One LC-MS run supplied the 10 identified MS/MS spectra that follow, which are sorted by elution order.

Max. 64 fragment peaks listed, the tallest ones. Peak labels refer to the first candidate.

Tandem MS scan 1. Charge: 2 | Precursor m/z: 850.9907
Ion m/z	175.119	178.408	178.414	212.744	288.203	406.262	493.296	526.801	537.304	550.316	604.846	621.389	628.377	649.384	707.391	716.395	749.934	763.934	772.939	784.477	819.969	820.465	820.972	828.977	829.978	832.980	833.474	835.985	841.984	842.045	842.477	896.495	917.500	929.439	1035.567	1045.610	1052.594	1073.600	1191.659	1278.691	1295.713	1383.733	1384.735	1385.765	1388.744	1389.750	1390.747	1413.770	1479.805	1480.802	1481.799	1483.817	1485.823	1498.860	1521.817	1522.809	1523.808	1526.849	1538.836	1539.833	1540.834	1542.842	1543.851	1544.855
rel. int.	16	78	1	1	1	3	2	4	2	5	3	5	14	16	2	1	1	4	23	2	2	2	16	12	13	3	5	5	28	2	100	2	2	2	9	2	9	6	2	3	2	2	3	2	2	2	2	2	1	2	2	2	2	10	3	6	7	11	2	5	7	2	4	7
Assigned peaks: {"y1 +R": 175.12, "y2 +I": 288.20, "y6": 628.38, "y7 +R": 784.48, "y10 +PGN": 1052.59, "y10^2": 526.80, "y12^2 +GV": 604.85, "y13 +S": 1295.71, "b1 +(+304.21)-T": 406.26, "b2 +S": 493.30, "b3 +G": 550.32, "b4 +V": 649.38, "b7 +PGN": 917.50, "b8 +R": 1073.60, "b8^2": 537.30, "b12": 1413.77, "b12^2": 707.39, "b13 +I": 1526.85, "b13^2": 763.93, "y10-NH3": 1035.57, "y12-NH3": 1191.66, "y13-NH3": 1278.69, "a4": 621.39, "a8": 1045.61, "a13": 1498.86, "p-H2O^2": 841.98, "p-NH3^2": 842.48}
Leading candidate: (+304.21)-TSGVPGNRPGSVIR (99%)
Mass error: +0.8 ppm | Protein: C-Jun-amino-terminal kinase-interacting protein 4 (SPAG9, O60271) | Location: 1178-1191

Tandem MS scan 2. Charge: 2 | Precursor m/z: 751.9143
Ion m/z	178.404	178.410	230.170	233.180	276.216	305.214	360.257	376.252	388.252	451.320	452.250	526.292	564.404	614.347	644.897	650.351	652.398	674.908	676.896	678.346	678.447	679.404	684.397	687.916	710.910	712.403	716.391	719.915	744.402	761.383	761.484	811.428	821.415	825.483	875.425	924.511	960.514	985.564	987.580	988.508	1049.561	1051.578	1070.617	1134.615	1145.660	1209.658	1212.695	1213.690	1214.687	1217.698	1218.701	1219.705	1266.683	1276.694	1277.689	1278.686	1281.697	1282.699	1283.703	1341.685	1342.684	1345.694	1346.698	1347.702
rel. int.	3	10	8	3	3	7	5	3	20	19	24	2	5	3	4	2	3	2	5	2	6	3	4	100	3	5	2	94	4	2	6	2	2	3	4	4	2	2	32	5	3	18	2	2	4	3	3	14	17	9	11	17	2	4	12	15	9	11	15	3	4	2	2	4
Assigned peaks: {"y1 +K(+304.21)": 451.32, "y2 +I": 564.40, "y3 +N": 678.45, "y4 +M(+15.99)": 825.48, "y6 +PE": 1051.58, "y6^2": 526.29, "b1 +(+304.21)-M(+15.99)": 452.25, "b3 +PE": 678.35, "y4-CH4SO": 761.48, "y6-CH4SO": 987.58, "b3-CH4SO": 614.35, "b4-CH4SO": 761.38, "b5-CH4SO": 875.43, "b6-CH4SO": 988.51, "a3": 650.35, "p-CH4SO^2": 719.92, "tag ion": 305.21}
Leading candidate: (+304.21)-M(+15.99)PEM(+15.99)NIK(+304.21) (90%)
Mass error: +0.7 ppm | Protein: Neuroblast differentiation-associated protein AHNAK (AHNAK, Q09666)

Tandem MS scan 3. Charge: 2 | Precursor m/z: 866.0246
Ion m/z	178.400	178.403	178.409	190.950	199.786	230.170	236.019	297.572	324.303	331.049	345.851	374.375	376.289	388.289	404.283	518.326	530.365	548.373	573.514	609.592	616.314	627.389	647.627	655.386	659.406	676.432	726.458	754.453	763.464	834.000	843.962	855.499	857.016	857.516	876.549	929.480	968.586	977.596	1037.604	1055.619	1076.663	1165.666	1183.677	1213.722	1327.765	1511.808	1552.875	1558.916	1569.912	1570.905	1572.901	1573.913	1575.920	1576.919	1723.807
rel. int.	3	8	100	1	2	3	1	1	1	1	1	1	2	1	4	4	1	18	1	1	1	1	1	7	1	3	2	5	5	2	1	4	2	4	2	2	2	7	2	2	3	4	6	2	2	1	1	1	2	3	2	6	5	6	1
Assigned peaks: {"y2 +PK(+304.21)": 548.37, "y3 +Q": 676.43, "y4 +S": 763.46, "y5 +L": 876.55, "y6 +T": 977.60, "y7 +V": 1076.66, "y8 +H": 1213.72, "y9 +N": 1327.77, "b1 +(+304.21)-V": 404.28, "b2 +N": 518.33, "b3 +H": 655.39, "b4 +V": 754.45, "b5 +T": 855.50, "b6 +L": 968.59, "b7 +S": 1055.62, "b8 +Q": 1183.68, "y2-H2O": 530.37, "y3-NH3": 659.41, "b7-H2O": 1037.60, "b8-H2O": 1165.67, "a1": 376.29, "a3": 627.39, "a4": 726.46, "p-H2O^2": 857.02, "p-NH3^2": 857.52}
Leading candidate: (+304.21)-VNHVTLSQPK(+304.21) (99%)
Mass error: +0.6 ppm | Protein: Beta-2-microglobulin (B2M, P61769) | Location: 102-111

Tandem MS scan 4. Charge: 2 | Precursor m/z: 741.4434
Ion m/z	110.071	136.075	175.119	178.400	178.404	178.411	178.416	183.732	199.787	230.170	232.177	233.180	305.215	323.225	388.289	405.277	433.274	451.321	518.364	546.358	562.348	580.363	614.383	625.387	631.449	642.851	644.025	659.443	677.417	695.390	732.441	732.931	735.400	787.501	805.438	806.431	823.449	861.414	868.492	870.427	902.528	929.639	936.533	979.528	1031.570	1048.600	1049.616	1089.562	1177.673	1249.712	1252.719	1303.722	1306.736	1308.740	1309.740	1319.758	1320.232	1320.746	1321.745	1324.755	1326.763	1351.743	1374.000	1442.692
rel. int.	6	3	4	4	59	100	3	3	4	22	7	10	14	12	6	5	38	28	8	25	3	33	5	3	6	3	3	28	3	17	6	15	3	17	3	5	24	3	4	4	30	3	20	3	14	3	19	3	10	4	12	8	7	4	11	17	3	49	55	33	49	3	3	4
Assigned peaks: {"y1 +K(+304.21)": 451.32, "y2 +E": 580.36, "y3 +D": 695.39, "y4 +Q": 823.45, "y5 +L": 936.53, "y6 +L": 1049.62, "b1 +(+304.21)-Q": 433.27, "b2 +L": 546.36, "b3 +L": 659.44, "b4 +Q": 787.50, "b5 +D": 902.53, "b6 +E": 1031.57, "y2-H2O": 562.35, "y4-H2O": 805.44, "a1": 405.28, "a2": 518.36, "a3": 631.45, "p-H2O^2": 732.44, "p-NH3^2": 732.93, "tag ion": 305.22}
Leading candidate: (+304.21)-QLLQDEK(+304.21) (99%)
Mass error: -1.6 ppm | Protein: Tax1-binding protein 1 (TAX1BP1, Q86VP1) | Location: 543-549

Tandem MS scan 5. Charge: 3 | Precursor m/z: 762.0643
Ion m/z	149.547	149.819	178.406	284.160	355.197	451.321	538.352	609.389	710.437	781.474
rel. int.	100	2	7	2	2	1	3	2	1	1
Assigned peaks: {"y1 +K(+304.21)": 451.32, "y2 +S": 538.35, "y3 +A": 609.39, "y4 +T": 710.44, "y5 +A": 781.47, "b3 +(+42.01)-AAV": 284.16, "b4 +A": 355.20}
Leading candidate: (+42.01)-AAVATC(+57.02)GSVAASTGSAVATASK(+304.21) (90%)
Mass error: +0.4 ppm | Protein: Elongator complex protein 4 (ELP4, Q96EB1) | Location: 2-23

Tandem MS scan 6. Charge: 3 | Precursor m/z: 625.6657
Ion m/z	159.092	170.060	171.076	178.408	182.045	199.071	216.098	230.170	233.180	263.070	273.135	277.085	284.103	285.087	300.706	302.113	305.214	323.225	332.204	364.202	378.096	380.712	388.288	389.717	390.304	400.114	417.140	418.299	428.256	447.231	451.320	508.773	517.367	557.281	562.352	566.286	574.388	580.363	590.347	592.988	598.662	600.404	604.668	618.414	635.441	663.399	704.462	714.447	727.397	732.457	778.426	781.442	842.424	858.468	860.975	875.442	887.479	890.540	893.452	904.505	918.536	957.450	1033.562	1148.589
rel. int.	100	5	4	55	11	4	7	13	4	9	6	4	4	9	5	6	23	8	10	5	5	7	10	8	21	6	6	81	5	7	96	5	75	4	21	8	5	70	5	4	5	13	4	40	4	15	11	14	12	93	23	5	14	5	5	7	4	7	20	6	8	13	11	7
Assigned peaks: {"y1 +K(+304.21)": 451.32, "y2 +E": 580.36, "y3 +M(+15.99)": 727.40, "y3^2": 364.20, "y4 +D": 842.42, "y5 +D": 957.45, "b3 +(+304.21)-GLV": 574.39, "b5 +TG": 732.46, "b6 +W": 918.54, "b7 +D": 1033.56, "b8 +D": 1148.59, "y2-H2O": 562.35, "y3-CH4SO": 663.40, "y3-CH4SO^2": 332.20, "y4-CH4SO": 778.43, "y5-CH4SO": 893.45, "b5-H2O": 714.45, "a5": 704.46, "a6": 890.54, "int(DM(+15.99))": 263.07, "int(M(+15.99)E)": 277.09, "int(WD)": 302.11, "int(DDM(+15.99))": 378.10, "int(WDD)": 417.14, "W immonium": 159.09, "tag ion": 305.21}
Leading candidate: (+304.21)-GLVTGWDDM(+15.99)EK(+304.21) (95%)
Mass error: +0.6 ppm | Protein: Actin-related protein T1 (ACTRT1, Q8TDG2) | Location: 77-87

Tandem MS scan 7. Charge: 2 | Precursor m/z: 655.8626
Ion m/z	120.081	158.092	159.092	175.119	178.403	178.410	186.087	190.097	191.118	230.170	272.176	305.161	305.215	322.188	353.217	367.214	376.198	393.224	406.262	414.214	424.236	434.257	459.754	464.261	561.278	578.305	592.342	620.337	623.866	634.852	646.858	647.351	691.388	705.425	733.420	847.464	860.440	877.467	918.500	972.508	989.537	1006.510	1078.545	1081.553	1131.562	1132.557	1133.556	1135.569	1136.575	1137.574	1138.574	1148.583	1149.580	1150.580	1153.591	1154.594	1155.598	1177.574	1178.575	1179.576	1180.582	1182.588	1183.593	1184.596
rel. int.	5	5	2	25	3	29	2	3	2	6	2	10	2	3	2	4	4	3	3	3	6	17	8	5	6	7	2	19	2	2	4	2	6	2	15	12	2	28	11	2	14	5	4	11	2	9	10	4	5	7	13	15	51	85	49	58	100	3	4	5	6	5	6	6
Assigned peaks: {"y1 +R": 175.12, "y2 +F": 322.19, "y3 +A": 393.22, "y4 +A": 464.26, "y5 +N": 578.31, "y6 +I": 691.39, "y7 +W": 877.47, "b1 +(+304.21)-E": 434.26, "b2 +W": 620.34, "b3 +I": 733.42, "b4 +N": 847.46, "b5 +A": 918.50, "b6 +A": 989.54, "y1-NH3": 158.09, "y2-NH3": 305.16, "y3-NH3": 376.20, "y5-NH3": 561.28, "y7-NH3": 860.44, "b6-NH3": 972.51, "a1": 406.26, "a2": 592.34, "a3": 705.43, "p-H2O^2": 646.86, "p-NH3^2": 647.35, "int(WIN)": 414.21, "F immonium": 120.08, "W immonium": 159.09, "tag ion": 305.22}
Leading candidate: (+304.21)-EWINAAFR (99%)
Mass error: +0.2 ppm | Protein: Conserved oligomeric Golgi complex subunit 7 (COG7, P83436) | Location: 15-22

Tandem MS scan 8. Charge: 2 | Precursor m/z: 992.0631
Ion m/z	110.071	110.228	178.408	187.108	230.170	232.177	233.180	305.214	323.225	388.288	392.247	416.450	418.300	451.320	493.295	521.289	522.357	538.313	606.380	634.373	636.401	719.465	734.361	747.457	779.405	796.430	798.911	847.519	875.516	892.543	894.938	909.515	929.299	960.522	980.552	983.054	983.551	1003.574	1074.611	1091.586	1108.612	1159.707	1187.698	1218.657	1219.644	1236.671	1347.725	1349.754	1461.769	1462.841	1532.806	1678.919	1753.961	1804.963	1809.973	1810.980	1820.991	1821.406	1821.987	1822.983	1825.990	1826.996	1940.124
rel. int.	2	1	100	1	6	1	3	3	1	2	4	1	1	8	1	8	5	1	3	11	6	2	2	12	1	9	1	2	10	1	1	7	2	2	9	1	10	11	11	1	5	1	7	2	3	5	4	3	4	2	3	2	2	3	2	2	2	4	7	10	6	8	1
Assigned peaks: {"y1 +K(+304.21)": 451.32, "y2 +A": 522.36, "y3 +N": 636.40, "y4 +C(+57.02)": 796.43, "y5 +L": 909.52, "y6 +A": 980.55, "y7 +Q": 1108.61, "y8 +Q": 1236.67, "y9 +L": 1349.75, "y10 +L": 1462.84, "b1 +(+304.21)-S": 392.25, "b2 +E": 521.29, "b3 +L": 634.37, "b4 +L": 747.46, "b5 +Q": 875.52, "b6 +Q": 1003.57, "b7 +A": 1074.61, "b8 +L": 1187.70, "b9 +C(+57.02)": 1347.73, "b10 +N": 1461.77, "b11 +A": 1532.81, "y4-NH3": 779.41, "y7-NH3": 1091.59, "y8-NH3": 1219.64, "a2": 493.30, "a3": 606.38, "a4": 719.47, "a5": 847.52, "a8": 1159.71, "p-H2O^2": 983.05, "p-NH3^2": 983.55, "tag ion": 305.21}
Leading candidate: (+304.21)-SELLQQALC(+57.02)NAK(+304.21) (99%)
Mass error: +0.0 ppm | Protein: Dystonin (DST, Q03001) | Location: 5602-5613

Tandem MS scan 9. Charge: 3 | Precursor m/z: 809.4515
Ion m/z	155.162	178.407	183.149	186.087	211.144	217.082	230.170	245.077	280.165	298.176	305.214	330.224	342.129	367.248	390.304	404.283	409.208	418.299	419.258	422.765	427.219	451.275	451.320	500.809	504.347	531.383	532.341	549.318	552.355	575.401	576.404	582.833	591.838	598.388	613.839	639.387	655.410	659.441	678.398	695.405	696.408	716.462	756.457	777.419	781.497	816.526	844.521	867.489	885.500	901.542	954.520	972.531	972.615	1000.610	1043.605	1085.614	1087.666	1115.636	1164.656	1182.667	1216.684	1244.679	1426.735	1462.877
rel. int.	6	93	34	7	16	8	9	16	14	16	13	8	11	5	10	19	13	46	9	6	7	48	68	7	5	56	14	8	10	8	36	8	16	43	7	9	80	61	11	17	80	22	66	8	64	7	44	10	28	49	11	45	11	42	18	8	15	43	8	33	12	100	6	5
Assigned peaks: {"y1 +K(+304.21)": 451.32, "y2 +F": 598.39, "y3 +G": 655.41, "y4 +T": 756.46, "y5 +E": 885.50, "y6 +S": 972.53, "y7 +L": 1085.61, "y8 +P": 1182.67, "y8^2": 591.84, "y10 +DE": 1426.74, "b1 +(+304.21)-I": 418.30, "b2 +I": 531.38, "b3 +Q": 659.44, "b4 +G": 716.46, "b5 +Q": 844.52, "b6 +G": 901.54, "b7 +V": 1000.61, "b8 +D": 1115.64, "b9 +E": 1244.68, "y5-H2O": 867.49, "y6-H2O": 954.52, "y8-H2O": 1164.66, "y8-H2O^2": 582.83, "a1": 390.30, "a5": 816.53, "a7": 972.62, "a9": 1216.68, "int(PL-CO)": 183.15, "int(QG)": 186.09, "int(PL)": 211.14, "int(SE)": 217.08, "int(DE)": 245.08, "int(PLS-H2O)": 280.17, "int(PLS)": 298.18, "int(DEP)": 342.13, "int(EPLS)": 427.22, "tag ion": 305.21}
Leading candidate: (+304.21)-IIQGQGVDEPLSETGFK(+304.21) (99%)
Mass error: -1.0 ppm | Protein: Fructose-2,6-bisphosphatase TIGAR (TIGAR, Q9NQ88) | Location: 21-37

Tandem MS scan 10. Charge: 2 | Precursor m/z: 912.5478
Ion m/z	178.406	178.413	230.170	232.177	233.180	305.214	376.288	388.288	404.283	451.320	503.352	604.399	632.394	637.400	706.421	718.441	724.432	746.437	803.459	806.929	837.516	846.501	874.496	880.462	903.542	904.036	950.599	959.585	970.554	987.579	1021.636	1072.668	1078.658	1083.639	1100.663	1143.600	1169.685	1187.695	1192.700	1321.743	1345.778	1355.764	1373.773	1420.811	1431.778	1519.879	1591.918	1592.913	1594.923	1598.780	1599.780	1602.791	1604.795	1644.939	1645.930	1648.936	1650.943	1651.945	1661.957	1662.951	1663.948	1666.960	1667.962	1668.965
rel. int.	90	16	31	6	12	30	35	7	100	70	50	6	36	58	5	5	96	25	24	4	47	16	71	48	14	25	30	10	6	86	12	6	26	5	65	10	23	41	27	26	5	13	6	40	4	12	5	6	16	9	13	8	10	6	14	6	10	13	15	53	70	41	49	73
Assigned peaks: {"y1 +K(+304.21)": 451.32, "y2 +W": 637.40, "y3 +S": 724.43, "y4 +L": 837.52, "y5 +L": 950.60, "y6 +A": 1021.64, "y7 +G": 1078.66, "y8 +N": 1192.70, "y9 +E": 1321.74, "y10 +V": 1420.81, "b1 +(+304.21)-V": 404.28, "b2 +V": 503.35, "b3 +E": 632.39, "b4 +N": 746.44, "b5 +G": 803.46, "b6 +A": 874.50, "b7 +L": 987.58, "b8 +L": 1100.66, "b9 +S": 1187.70, "b10 +W": 1373.77, "y3-H2O": 706.42, "b7-NH3": 970.55, "b8-NH3": 1083.64, "b9-H2O": 1169.69, "b10-H2O": 1355.76, "a1": 376.29, "a3": 604.40, "a4": 718.44, "a6": 846.50, "a7": 959.59, "a8": 1072.67, "a10": 1345.78, "p-H2O^2": 903.54, "p-NH3^2": 904.04, "tag ion": 305.21}
Leading candidate: (+304.21)-VVENGALLSWK(+304.21) (99%)
Mass error: +0.5 ppm | Protein: Dystroglycan 1 (DAG1, Q14118) | Location: 251-261

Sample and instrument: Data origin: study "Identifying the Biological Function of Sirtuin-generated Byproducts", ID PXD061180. Organism of origin: Homo sapiens. Recorded for this sample: strain: HCT116; material: cell lysate; extract: soluble fraction after 48-58 °C heat gradient; multiplexed treatments: water control, O-acetyl-ADP-ribose, ADP-ribose, nicotinamide, NAD, AMP (1 mM each). Digestion: trypsin. The fragmentation method was HCD, and the measurements were made on Orbitrap Fusion Lumos.